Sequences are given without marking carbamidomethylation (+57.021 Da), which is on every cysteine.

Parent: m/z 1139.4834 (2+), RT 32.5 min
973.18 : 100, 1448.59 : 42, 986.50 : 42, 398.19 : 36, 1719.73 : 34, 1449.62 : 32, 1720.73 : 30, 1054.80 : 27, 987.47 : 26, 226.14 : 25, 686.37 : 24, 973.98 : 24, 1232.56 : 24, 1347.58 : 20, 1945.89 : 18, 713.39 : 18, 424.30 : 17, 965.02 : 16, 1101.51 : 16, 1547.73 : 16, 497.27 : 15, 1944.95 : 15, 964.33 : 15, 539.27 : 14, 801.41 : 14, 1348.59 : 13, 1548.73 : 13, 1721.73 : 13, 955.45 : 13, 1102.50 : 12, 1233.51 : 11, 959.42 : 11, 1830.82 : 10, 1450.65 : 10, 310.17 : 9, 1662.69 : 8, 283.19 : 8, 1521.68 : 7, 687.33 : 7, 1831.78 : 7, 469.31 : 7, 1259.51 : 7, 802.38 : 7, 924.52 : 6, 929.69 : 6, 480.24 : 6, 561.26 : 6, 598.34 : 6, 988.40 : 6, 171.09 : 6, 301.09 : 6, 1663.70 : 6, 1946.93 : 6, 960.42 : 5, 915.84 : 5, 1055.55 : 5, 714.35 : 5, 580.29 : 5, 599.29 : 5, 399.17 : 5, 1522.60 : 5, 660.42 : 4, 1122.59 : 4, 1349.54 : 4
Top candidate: VAYPQGDVTDMDGQDFDNYK
Certainty: firm, 99%
Other contenders: none close
PTMs: none | Precursor mass error: -0.4 ppm | Matched intensity: 68% | Bond coverage: 16 of 19 | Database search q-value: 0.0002 | Order not shown by the fragments: V1-A2, G13-Q14, Y19-K20
Interpreted peaks: 310.17 is y2 +YK; 424.30 is y3 +N; 539.27 is y4 +D; 686.37 is y5 +F; 801.41 is y6 +D; 986.50 is y8 +GQ; 1101.51 is y9 +D; 1232.56 is y10 +M; 1347.58 is y11 +D; 1448.59 is y12 +T; 1547.73 is y13 +V; 1662.69 is y14 +D; 1719.73 is y15 +G; 924.52 is y16++ +Q; 1944.95 is y17 +P; 973.18 is y17++; 1054.80 is y18++ +Y; 171.09 is b2 +VA; 1830.82 is y16-NH3; 598.34 is b6-H2O; 713.39 is b7-H2O; 687.33 is y5 iso1; 987.47 is y8 iso1; 1102.50 is y9 iso1; 1233.51 is y10 iso1; 1348.59 is y11 iso1; 1449.62 is y12 iso1; 1548.73 is y13 iso1; 1663.70 is y14 iso1; 1720.73 is y15 iso1; 1831.78 is y16-NH3 iso1; 1945.89 is y17 iso1

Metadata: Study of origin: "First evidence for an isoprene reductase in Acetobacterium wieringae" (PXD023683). The sample: organism: enrichment culture (Acetobacterium wieringae and Comamonas sp.); material: cells; medium: H2/bicarbonate minimal medium; treatment: isoprene; time: 10 days. Protease: trypsin. Data were collected with HCD fragmentation on Orbitrap Fusion Lumos. Fragment masses are of low resolution, good to about 0.5 m/z.